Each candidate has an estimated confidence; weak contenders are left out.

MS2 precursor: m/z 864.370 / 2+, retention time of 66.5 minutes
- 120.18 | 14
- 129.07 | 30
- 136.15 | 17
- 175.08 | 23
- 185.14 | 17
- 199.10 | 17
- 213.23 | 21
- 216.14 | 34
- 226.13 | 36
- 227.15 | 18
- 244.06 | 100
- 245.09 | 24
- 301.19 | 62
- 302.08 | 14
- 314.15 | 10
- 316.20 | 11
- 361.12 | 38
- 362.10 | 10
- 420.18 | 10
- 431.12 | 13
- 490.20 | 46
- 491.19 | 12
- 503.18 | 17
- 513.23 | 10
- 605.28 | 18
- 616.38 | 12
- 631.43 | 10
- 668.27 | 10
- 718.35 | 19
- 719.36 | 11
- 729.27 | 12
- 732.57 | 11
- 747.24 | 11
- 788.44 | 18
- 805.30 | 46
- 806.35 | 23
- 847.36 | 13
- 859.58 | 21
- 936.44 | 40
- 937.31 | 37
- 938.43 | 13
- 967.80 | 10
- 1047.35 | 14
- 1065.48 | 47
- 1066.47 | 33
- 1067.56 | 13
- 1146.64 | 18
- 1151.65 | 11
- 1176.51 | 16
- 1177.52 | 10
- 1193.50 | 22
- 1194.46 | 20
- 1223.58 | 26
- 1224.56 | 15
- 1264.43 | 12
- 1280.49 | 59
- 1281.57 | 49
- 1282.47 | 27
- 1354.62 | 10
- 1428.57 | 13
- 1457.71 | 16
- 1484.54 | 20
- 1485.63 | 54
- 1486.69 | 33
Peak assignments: {"175.08": "y1 +R", "361.12": "y2 +W", "490.20": "y3 +E", "605.28": "y4 +D", "718.35": "y5 +L", "805.30": "y6 +S", "936.44": "y7 +M", "1065.48": "y8 +E", "1193.50": "y9 +Q", "1280.49": "y10 +S", "1484.54": "y12 +GF", "244.06": "b2 +NE", "301.19": "b3 +G", "1176.51": "y9-NH3", "226.13": "b2-H2O", "431.12": "b4-NH3", "216.14": "a2", "420.18": "a4", "120.18": "imm F", "362.10": "y2 M+1", "491.19": "y3 M+1", "719.36": "y5 M+1", "806.35": "y6 M+1", "1066.47": "y8 M+1", "1177.52": "y9-NH3 M+1", "1194.46": "y9 M+1", "1281.57": "y10 M+1"}
Call: NEGFSQEMSLDEWR - confident
Elemental formula: C73H106N20O27S
Calculated mass: 1726.7257 Da
Intensity explained: 56%
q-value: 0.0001
Precursor neutral mass: 1726.725 Da

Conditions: This one is from Xenopus laevis. Conditions of this sample: material: egg extract; extract: biotinylated H3.3 N-terminal tail peptide pull-down, streptavidin beads. The digesting enzyme was trypsin. The measurements used Orbitrap Fusion as the mass spectrometer and HCD for fragmentation. Low-resolution MS/MS; allow 0.5 m/z on fragment masses.